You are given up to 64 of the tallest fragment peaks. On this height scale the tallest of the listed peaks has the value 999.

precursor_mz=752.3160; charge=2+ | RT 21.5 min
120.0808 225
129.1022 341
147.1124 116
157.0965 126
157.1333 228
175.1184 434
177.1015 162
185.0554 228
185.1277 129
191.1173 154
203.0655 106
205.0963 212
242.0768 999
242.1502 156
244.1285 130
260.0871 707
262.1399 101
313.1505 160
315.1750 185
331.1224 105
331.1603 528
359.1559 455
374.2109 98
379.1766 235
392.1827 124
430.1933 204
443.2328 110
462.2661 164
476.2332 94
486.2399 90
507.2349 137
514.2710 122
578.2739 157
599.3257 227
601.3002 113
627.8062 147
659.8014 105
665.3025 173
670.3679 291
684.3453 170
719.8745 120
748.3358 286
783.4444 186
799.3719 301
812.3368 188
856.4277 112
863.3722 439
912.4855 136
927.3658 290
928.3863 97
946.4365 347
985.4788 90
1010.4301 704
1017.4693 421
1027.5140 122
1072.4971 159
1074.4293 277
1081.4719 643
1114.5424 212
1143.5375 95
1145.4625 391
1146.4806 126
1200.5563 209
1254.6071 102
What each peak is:
mz,ion
175.1184,y1 +R
379.1766,y3 +GM(ox)
507.2349,y4 +Q
578.2739,y5 +A
665.3025,y6 +S
812.3368,y7 +M(ox)
927.3658,y8 +D
1074.4293,y9 +F
1145.4625,y10 +A
203.0655,b2 +DS
260.0871,b3 +G
359.1559,b4 +V
430.1933,b5 +A
315.1750,y3-CH4SO
443.2328,y4-CH4SO
514.2710,y5-CH4SO
601.3002,y6-CH4SO
748.3358,y7-CH4SO
863.3722,y8-CH4SO
1010.4301,y9-CH4SO
1081.4719,y10-CH4SO
185.0554,b2-H2O
242.0768,b3-H2O
331.1603,a4
244.1285,internal-SGV
120.0808,immonium F
Suggested sequence: DSGVAFDM(ox)SAQGM(ox)R
Match confidence: very high, 99%
Next best: none close
Modifications: oxidation on M8 and oxidation on M13
Elemental formula: C59H94N18O24S2
Error: +3.0 ppm
Intensity explained: 57%
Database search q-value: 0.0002

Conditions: Protease: trypsin. Fragmentation by HCD; spectra measured on Q Exactive.